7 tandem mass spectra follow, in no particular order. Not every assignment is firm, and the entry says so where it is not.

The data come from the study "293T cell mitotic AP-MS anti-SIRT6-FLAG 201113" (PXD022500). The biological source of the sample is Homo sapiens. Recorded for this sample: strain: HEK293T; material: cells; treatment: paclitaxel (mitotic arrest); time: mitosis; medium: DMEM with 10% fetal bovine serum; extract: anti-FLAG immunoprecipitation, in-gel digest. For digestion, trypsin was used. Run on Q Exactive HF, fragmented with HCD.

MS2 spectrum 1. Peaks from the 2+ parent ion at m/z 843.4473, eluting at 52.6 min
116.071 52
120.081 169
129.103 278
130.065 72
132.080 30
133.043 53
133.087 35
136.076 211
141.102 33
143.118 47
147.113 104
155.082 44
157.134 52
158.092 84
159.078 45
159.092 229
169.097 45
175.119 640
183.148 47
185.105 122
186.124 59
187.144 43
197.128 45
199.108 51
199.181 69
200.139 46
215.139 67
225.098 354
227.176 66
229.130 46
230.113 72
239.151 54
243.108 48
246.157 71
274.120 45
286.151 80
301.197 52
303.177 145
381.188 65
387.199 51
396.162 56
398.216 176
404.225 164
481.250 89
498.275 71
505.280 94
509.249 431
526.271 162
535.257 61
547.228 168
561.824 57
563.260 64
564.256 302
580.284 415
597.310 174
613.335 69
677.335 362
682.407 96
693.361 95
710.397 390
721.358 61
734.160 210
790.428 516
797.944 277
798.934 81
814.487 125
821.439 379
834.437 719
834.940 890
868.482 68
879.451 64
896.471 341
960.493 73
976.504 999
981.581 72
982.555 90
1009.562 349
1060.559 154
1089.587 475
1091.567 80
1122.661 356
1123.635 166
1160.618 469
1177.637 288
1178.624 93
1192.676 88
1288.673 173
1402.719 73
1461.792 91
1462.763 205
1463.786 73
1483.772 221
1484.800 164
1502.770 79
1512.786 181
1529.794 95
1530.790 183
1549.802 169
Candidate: [+27.9949]-RVNQAIWLLC[+57.0215]TGAR (90%)
What each peak is: 976.504 y8+, 834.940 p-NH3++, 834.437 p-H2O++, 175.119 y1+, 790.428 y7+, 1089.587 y9+, 1160.618 y10+, 509.249 b4-NH3+, 580.284 b5-NH3+, 710.397 b6+, 677.335 y6+, 1122.661 b9+, 1009.562 b8+, 896.471 b7+, 564.256 y5+, 159.092 W immonium, 1483.772 y13-H2O+, 398.216 b3+, 597.310 b5+, 1288.673 y11+, 547.228 y5-NH3+, 404.225 y4+, 526.271 b4+, 303.177 y3+, 185.105 b1+, 693.361 b6-NH3+, 505.280 b8++, 158.092 y1-NH3+, 286.151 y3-NH3+, 1402.719 y12+, 230.113 int(TGA), 246.157 y2+, 498.275 a4+, 199.181 int(LL-CO), 868.482 a7+, 227.176 int(LL), 381.188 b3-NH3+, 879.451 b7-NH3+, 561.824 b9++, 133.043 C(cam) immonium, 387.199 y4-NH3+, 243.108 int(NQ), 229.130 y2-NH3+, 274.120 int(LC[+57.0215]), 159.078 int(TG)

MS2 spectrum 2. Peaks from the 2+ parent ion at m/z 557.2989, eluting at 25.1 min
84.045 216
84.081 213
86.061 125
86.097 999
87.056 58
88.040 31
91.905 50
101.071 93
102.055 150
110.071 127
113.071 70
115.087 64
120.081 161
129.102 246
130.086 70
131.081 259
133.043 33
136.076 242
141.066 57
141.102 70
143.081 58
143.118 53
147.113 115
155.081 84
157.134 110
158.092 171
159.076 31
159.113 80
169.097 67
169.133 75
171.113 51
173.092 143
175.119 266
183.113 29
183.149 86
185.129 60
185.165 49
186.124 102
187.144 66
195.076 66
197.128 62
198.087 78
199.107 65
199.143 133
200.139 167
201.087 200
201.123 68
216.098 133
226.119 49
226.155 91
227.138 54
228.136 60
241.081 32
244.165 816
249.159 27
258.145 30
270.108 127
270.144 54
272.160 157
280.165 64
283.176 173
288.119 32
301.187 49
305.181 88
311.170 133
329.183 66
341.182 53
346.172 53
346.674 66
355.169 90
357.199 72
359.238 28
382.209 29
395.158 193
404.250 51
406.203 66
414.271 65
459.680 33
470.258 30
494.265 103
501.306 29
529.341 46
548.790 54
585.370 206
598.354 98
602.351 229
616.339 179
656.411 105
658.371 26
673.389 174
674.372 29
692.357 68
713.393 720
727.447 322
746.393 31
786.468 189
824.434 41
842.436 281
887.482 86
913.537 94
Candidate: [+57.0215]-TLEPQELAR (75%)
What each peak is: 86.097 L/I immonium, 244.165 a2+, 713.393 y6+, 842.436 y7+, 175.119 y1+, 131.081 a1+, 84.045 E-H2O immonium, 616.339 y5+, 158.092 y1-NH3+, 272.160 b2+, 102.055 E immonium, 101.071 Q immonium, 357.199 y6++, 159.076 b1+, 359.238 y3+

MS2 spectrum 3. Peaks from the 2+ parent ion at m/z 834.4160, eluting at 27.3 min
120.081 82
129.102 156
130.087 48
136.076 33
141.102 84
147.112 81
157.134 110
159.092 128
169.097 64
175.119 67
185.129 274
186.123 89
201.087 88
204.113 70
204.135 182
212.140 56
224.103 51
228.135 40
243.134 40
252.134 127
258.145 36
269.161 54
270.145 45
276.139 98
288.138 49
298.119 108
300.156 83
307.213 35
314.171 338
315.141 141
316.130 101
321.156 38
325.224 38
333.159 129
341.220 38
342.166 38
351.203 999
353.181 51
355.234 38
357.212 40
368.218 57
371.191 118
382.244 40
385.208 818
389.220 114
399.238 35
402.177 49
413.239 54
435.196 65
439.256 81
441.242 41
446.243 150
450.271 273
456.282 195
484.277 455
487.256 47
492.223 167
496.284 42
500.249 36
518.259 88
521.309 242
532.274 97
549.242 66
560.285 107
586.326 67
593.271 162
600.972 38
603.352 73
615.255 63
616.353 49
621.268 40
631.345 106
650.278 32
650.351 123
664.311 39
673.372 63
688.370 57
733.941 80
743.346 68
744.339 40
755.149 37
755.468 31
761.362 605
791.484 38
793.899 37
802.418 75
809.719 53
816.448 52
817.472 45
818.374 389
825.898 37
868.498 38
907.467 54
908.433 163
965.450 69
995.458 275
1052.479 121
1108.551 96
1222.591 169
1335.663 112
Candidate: [+57.0215]-M[+15.9949]KLNISFPATGC[+57.0215]QK (45%); else M[+15.9949]K[+57.0215]LNISFPATGC[+57.0215]QK (30%)
The site of the modification is ambiguous.
What each peak is for the first candidate: 761.362 y7+, 995.458 y9+, 1222.591 y11+, 492.223 y4+, 908.433 y8+, 593.271 y5+, 129.102 y1-H2O+, 446.243 b3+, 333.159 b2+, 252.134 int(PAT-H2O), 1335.663 y12+, 560.285 b4+, 316.130 b2-NH3+, 1108.551 y10+, 120.081 F immonium, 147.112 y1+, 802.418 p-CH4SO++, 743.346 y7-H2O+, 435.196 y3+, 615.255 int(PATGC[+57.0215]Q), 673.372 b5+, 269.161 b2-CH4SO+, 907.467 b7+, 130.087 y1-NH3+, 270.145 int(PAT), 496.284 b4-CH4SO+, 382.244 b3-CH4SO+, 744.339 y7-NH3+, 664.311 y6+, 341.220 int(LNI), 825.898 p-NH3++, 258.145 y2-NH3+

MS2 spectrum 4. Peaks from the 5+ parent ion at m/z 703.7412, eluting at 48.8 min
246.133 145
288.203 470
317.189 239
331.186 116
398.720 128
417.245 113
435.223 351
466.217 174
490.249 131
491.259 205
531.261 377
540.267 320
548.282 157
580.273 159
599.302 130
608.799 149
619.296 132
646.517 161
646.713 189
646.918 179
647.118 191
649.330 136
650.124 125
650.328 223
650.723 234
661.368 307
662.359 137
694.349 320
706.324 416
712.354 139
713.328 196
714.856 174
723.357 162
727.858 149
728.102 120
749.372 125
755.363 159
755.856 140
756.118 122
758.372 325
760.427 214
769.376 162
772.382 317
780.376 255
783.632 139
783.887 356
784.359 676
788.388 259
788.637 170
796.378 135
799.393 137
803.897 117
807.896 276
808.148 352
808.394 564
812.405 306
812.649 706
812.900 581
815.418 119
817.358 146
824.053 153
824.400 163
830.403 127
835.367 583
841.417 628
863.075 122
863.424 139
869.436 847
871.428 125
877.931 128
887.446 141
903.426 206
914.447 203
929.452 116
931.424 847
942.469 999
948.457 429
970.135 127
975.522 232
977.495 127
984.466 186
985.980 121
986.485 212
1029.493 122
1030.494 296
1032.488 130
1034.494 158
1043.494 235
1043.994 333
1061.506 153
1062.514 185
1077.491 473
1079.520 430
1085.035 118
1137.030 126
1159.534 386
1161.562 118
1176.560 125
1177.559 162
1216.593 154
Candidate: [+57.0215]-YPIEHGIITNWDDMEKIWHHTFYNELR (35%)
What each peak is: 942.469 y7+, 841.417 y6+, 288.203 y2+, 1079.520 y8+, 531.261 y8-H2O++, 758.372 y11++, 540.267 y8++, 694.349 y5+, 1062.514 y8-NH3+, 824.400 y6-NH3+, 1216.593 y9+, 1061.506 y8-H2O+, 608.799 y9++, 877.931 y13-H2O++, 749.372 y11-H2O++, 417.245 y3+

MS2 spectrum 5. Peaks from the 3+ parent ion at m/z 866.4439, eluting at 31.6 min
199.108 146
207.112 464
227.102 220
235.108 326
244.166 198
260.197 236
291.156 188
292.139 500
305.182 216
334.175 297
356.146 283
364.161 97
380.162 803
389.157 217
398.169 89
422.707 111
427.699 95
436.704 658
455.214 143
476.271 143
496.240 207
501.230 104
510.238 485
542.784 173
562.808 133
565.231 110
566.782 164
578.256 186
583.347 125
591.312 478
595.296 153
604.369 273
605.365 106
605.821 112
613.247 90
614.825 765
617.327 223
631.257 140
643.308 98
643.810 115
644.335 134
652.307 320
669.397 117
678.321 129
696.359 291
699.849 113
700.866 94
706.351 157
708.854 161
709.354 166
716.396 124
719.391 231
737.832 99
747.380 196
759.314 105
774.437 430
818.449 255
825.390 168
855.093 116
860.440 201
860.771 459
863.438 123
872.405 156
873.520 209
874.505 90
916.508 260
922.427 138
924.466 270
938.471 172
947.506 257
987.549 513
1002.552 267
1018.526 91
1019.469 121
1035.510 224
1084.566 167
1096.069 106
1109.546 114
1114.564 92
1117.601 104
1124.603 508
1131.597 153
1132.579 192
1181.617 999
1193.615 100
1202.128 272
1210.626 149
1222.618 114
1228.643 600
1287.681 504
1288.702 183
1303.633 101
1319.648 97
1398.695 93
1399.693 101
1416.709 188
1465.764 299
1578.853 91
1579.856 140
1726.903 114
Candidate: H[+57.0215]PDSHQLFIGNLPHEVDKSELK (80%)
What each peak is: 1181.617 y10+, 380.162 b6++, 436.704 b7++, 292.139 b2+, 510.238 b8++, 591.312 y10++, 860.771 p-NH3+++, 652.307 b11++, 1465.764 y13+, 696.359 y12-NH3++, 604.369 y5+, 1202.128 y21++, 947.506 y8+, 818.449 y7+, 260.197 y2+, 719.391 y6+, 389.157 b3-H2O+, 860.440 p-H2O+++, 1416.709 b12+, 578.256 int(PHEVD), 542.784 y9++, 1084.566 y9+, 709.354 b12++ isotope, 566.782 b9++, 708.854 b12++, 706.351 int(PHEVDK), 872.405 b7+, 595.296 b10++, 476.271 y4+, 1579.856 y14+ isotope, 631.257 b5+, 678.321 int(PDSHQL), 1019.469 b8+, 643.810 b11-NH3++, 699.849 b12-H2O++, 1096.069 y19++, 759.314 b6+, 501.230 b8-H2O++, 1303.633 b11+, 1399.693 b12-NH3+, 1193.615 y21-NH3++, 643.308 b11-H2O++, 364.161 int(PHE), 427.699 b7-H2O++, 1398.695 b12-H2O+, 1578.853 y14+, 613.247 b5-H2O+

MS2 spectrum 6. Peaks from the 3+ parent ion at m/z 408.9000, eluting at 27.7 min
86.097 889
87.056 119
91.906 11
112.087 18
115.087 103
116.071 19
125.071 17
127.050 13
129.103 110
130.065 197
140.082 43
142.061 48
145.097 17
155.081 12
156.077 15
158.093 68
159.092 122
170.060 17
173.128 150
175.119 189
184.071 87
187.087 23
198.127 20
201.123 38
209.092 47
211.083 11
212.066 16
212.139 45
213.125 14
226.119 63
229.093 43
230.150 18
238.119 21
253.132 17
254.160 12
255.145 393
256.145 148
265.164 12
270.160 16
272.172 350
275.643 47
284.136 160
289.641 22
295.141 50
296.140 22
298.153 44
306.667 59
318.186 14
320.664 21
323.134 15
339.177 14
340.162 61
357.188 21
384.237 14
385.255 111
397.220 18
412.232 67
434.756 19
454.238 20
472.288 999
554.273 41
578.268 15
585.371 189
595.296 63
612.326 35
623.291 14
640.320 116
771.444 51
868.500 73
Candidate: [+57.0215]-GNKPWISLPR (70%)
What each peak is: 472.288 y4+, 86.097 L/I immonium, 255.145 y2-NH3+, 272.172 y2+, 175.119 y1+, 585.371 y5+, 173.128 int(IS-CO), 159.092 W immonium, 87.056 a1+, 640.320 b5+, 385.255 y3+, 868.500 y7+, 158.093 y1-NH3+, 412.232 int(KPW), 340.162 b3-NH3+, 771.444 y6+, 229.093 b2+, 201.123 int(IS), 612.326 a5+, 320.664 b5++, 357.188 b3+, 454.238 b4+, 434.756 y7++, 112.087 R-NH3 immonium, 397.220 int(PWI), 212.066 b2-NH3+, 339.177 b3-H2O+, 623.291 b5-NH3+, 254.160 y2-H2O+, 211.083 b2-H2O+

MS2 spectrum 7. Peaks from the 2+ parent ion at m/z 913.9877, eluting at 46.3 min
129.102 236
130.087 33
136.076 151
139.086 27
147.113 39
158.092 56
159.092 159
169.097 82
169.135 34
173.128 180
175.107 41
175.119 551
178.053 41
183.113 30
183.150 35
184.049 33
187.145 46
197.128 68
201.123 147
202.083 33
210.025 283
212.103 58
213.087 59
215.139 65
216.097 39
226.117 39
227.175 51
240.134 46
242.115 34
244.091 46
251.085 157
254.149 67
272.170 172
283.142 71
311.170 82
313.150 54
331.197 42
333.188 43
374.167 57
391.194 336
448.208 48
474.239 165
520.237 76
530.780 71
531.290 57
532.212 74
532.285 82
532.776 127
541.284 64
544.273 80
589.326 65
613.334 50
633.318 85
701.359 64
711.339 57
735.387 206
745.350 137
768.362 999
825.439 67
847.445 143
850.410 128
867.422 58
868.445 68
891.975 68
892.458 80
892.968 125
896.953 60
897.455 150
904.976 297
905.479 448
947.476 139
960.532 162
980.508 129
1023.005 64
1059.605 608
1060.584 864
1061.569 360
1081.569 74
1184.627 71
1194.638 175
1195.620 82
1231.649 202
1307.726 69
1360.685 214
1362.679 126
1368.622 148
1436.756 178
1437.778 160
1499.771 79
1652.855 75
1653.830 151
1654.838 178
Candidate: [+57.0215]-GPVREGDVLTLLESER (65%)
What each peak is: 768.362 b7+, 1059.605 y9+, 175.119 y1+, 905.479 p-NH3++, 391.194 y3+, 904.976 p-H2O++, 1360.685 y12+, 1231.649 y11+, 1436.756 b13+, 1194.638 b11+, 960.532 y8+, 847.445 y7+, 980.508 b9+, 850.410 b8-NH3+, 532.776 b10-NH3++, 633.318 y5+, 311.170 b3+, 532.285 b10-H2O++, 1499.771 y13-NH3+, 520.237 y4+, 1652.855 b15+, 1081.569 b10+, 1307.726 b12+, 197.128 int(PV), 215.139 int(LT), 541.284 b10++, 867.422 b8+, 212.103 b2+, 374.167 y3-NH3+, 158.092 y1-NH3+, 227.175 int(LL), 187.145 int(LT-CO), 169.135 int(PV-CO)